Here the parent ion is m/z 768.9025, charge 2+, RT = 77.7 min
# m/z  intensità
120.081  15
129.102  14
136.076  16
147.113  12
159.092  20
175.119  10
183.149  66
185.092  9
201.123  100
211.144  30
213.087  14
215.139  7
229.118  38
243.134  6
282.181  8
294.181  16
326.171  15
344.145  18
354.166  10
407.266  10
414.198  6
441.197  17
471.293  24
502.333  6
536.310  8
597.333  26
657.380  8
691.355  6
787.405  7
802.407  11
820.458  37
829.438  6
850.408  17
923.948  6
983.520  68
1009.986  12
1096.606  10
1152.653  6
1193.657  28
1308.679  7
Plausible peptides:
  DIDPIYGNLEIFK - 99%
Mods: none | Mass error: +2.1 ppm | Bonds covered: 9 of 12 | From protein: alpha-glucosidase (PSYICH_LOCUS1132, A0A9P0G5P4) | Taxon: Psylliodes chrysocephalus | Precursor neutral mass: 1535.790 Da | Order not shown by the fragments: D1-I2, G7-L9
Assigned peaks: imm(F) 120.081; y1-H2O 129.102; imm(Y) 136.076; y1 147.113; PI-CO internal 183.149; DP-CO internal 185.092; a2 201.123; PI internal 211.144; DP internal 213.087; LE-CO internal 215.139; b2 229.118; LE internal 243.134; y2 294.181; IDP internal 326.171; b3 344.145; y3 407.266; GNLE internal 414.198; b4 441.197; y4 536.310; y10^2+ 597.333; y7 820.458; y8 983.520; y9 1096.606; y10 1193.657; y11 1308.679

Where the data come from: The sample was prepared from Psylliodes chrysocephalus. The sample: material: whole body, adult females (pool of 4). The proteins underwent trypsin digestion. MS/MS on Q Exactive, fragmentation by HCD.